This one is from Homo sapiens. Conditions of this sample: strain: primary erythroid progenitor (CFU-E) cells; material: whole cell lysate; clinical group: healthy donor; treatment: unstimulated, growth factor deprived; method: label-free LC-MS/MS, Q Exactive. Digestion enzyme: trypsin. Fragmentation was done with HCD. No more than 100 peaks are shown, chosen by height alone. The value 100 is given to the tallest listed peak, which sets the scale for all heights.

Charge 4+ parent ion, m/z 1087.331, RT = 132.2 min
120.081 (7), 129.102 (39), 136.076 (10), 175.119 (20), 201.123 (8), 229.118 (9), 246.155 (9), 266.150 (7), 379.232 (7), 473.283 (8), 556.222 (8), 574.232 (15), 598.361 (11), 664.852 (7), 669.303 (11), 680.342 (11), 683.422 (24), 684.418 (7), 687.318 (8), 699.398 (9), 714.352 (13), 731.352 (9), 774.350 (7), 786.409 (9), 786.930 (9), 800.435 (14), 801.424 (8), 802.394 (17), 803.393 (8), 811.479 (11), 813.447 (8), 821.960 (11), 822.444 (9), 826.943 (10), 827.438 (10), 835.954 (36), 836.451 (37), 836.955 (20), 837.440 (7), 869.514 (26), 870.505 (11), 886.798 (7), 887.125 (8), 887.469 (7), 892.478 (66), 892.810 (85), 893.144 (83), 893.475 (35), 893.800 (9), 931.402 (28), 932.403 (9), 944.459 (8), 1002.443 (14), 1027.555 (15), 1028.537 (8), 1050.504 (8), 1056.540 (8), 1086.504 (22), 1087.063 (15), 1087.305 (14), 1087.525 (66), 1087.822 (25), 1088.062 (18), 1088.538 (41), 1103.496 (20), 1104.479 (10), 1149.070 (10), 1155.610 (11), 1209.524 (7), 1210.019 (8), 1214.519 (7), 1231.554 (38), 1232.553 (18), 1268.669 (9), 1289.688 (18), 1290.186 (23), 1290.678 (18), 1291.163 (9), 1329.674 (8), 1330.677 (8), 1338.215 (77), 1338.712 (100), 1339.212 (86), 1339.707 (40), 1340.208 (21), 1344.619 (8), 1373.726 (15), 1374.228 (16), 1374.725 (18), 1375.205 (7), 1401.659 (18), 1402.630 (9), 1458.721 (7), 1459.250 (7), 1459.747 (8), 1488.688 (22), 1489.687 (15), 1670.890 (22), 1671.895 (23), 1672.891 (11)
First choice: KINELTGIKESDTGLAPPALWDLAADKQTLQSEQPLQVAR picked at isotope +1
Match confidence: 90%
Formula: C191H314N52O63; Intensity explained: 57%; Bond coverage: 15 of 39; Species: Homo sapiens; Observed mass: 4345.295 Da (M+1 peak)
Fragment assignments:
mz,ion
175.119,y1
246.155,y2
473.283,y4
683.422,y6
811.479,y7
1027.555,y9
1155.610,y10
813.447,y14^2
1289.688,y23^2
1338.215,y24^2
892.478,y24^3
1373.726,y25^2
598.361,b5
699.398,b6
869.514,b8
664.852,b12^2
800.435,b15^2
1670.890,b16
835.954,b16^2
1329.674,y24-NH3^2
826.943,b16-H2O^2
201.123,internal-DL-CO
229.118,internal-DL
266.150,internal-APP
379.232,internal-LAPP
680.342,internal-PPALWD
827.438,b16-H2O^2 iso1
836.451,b16^2 iso1
836.955,b16^2 iso2
892.810,y24^3 iso1
893.144,y24^3 iso2
893.475,y24^3 iso3
1290.186,y23^2 iso1
1290.678,y23^2 iso2
1338.712,y24^2 iso1
1339.212,y24^2 iso2
1339.707,y24^2 iso3
1374.228,y25^2 iso1
1374.725,y25^2 iso2
1671.895,b16 iso1
1672.891,b16 iso2